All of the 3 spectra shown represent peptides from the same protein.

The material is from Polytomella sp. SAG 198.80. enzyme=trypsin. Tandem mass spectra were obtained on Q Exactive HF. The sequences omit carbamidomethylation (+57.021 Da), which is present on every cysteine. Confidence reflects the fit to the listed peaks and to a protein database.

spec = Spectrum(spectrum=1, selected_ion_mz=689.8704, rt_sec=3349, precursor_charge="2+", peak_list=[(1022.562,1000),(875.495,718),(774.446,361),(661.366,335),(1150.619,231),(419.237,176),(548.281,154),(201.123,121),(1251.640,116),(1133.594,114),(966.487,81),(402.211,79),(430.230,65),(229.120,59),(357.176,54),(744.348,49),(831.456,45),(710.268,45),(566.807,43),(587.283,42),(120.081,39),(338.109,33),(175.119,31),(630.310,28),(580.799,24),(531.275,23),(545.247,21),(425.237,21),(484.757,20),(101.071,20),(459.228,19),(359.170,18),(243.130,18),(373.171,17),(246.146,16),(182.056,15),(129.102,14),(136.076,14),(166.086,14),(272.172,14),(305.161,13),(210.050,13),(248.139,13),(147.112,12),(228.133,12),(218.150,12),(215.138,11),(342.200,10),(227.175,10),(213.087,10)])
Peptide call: DLQFTLIEPFR
Confidence in the match: 0.99
Other candidates: n/a
Peak annotations: {"imm. Q": 101.071, "imm. F": 120.081, "y1": 175.119, "a2": 201.123, "TL internal": 215.138, "LI internal": 227.175, "b2": 229.120, "y2-NH3": 305.161, "b3": 357.176, "y3-NH3": 402.211, "y3": 419.237, "y4": 548.281, "y9-H2O++": 566.807, "b5-H2O": 587.283, "y5": 661.366, "y6": 774.446, "b7": 831.456, "y7": 875.495, "y8": 1022.562, "y9-NH3": 1133.594, "y9": 1150.619}

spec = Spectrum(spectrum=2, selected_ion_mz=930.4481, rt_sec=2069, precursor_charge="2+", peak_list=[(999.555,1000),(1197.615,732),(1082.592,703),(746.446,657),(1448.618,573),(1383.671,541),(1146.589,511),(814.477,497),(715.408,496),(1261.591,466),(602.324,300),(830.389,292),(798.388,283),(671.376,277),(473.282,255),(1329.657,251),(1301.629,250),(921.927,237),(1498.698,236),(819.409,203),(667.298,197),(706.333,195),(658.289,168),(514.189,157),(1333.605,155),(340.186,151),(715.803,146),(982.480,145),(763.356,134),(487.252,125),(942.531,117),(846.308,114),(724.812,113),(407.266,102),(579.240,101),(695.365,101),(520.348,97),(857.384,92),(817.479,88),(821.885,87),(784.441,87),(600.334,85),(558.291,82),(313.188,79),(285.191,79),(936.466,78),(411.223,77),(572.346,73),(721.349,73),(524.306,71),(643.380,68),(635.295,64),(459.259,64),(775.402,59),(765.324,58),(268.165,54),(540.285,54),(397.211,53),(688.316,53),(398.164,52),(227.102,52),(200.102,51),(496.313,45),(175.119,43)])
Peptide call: VTPDWDM[+15.9949]GQVLEGQLR
Confidence in the match: 0.99
Other candidates: n/a
Peak annotations: {"y1": 175.119, "y4": 473.282, "PDWD internal": 514.189, "y5": 602.324, "y6": 715.408, "y14-CH4SO++": 798.388, "y7": 814.477, "y14-NH3++": 821.885, "y14++": 830.389, "p-NH3++": 921.927, "y8": 942.531, "y9": 999.555, "y10-CH4SO": 1082.592, "y10": 1146.589, "y11-CH4SO": 1197.615}

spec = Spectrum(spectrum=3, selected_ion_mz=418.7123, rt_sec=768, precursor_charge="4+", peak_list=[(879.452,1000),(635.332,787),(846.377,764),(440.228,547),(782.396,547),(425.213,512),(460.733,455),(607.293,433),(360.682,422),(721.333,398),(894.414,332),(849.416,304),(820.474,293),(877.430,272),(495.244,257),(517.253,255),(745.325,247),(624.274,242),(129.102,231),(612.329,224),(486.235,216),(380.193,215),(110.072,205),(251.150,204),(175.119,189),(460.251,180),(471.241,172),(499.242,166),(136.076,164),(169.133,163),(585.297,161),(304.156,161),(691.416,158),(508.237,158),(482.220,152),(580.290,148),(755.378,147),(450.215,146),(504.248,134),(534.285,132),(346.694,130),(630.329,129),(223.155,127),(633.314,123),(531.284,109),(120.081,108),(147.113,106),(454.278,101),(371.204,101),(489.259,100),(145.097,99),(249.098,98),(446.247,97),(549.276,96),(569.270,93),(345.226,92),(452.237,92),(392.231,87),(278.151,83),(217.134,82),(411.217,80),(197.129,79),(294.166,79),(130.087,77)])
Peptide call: EHLHLPVTCVDHSK
Confidence in the match: 0.99
Other candidates: n/a
Peak annotations: {"imm. H": 110.072, "y1-H2O": 129.102, "y1-NH3": 130.087, "y1": 147.113, "b2-H2O": 249.098, "y3": 371.204, "b3": 380.193, "y4": 486.235, "a4": 489.259, "b4-H2O": 499.242, "b4": 517.253, "y5": 585.297, "b5-H2O": 612.329, "b5": 630.329, "y6": 745.325, "y7": 846.377}

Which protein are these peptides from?
GMP synthase [glutamine-hydrolyzing] (PPAR00522_LOCUS17703, A0A7S0YS74, Polytomella parva).

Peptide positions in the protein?
VTPDWDMGQVLEGQLR (201-216), EHLHLPVTCVDHSK (277-290), DLQFTLIEPFR (373-383).

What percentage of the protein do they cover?
Sequence coverage is 8% (41 of 532 residues).